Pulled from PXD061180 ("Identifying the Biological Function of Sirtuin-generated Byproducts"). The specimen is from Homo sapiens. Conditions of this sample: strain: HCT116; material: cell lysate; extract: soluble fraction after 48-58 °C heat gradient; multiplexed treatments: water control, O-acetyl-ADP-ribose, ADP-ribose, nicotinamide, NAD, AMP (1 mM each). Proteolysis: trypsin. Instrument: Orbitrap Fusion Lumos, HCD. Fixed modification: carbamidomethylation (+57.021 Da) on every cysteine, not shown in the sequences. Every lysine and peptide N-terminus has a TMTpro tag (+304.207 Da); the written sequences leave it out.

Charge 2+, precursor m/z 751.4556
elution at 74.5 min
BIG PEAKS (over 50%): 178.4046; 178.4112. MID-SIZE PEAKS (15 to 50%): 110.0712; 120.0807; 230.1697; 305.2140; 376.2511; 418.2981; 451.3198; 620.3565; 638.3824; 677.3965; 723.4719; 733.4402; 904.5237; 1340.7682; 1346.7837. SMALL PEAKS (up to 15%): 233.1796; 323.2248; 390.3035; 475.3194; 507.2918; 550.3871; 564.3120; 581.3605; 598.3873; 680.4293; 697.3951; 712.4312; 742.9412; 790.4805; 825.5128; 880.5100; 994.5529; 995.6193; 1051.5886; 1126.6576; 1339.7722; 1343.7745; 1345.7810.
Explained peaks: 451.3198 -> y1 +K, 598.3873 -> y2 +F, 712.4312 -> y3 +N, 825.5128 -> y4 +L, 995.6193 -> y6 +GL, 1126.6576 -> y7 +M, 376.2511 -> b1 +A, 507.2918 -> b2 +M, 564.3120 -> b3 +G, 677.3965 -> b4 +L, 790.4805 -> b5 +L, 904.5237 -> b6 +N, 1051.5886 -> b7 +F, 581.3605 -> y2-NH3, 742.9412 -> parent-NH3(2+), 120.0807 -> imm. F, 305.2140 -> tag ion
Leading candidate: AMGLLNFK (very strong, 99%)
Modifications: only the fixed ones; Precursor mass error: -1.1 ppm; Intensity explained: 33%; Backbone bonds with an ion: 7 of 7; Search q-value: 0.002; From protein: Citramalyl-CoA lyase, mitochondrial (CLYBL, Q8N0X4); Protein positions: 173-180; Measured neutral mass: 1500.897 Da; Termini: one end was not made by the enzyme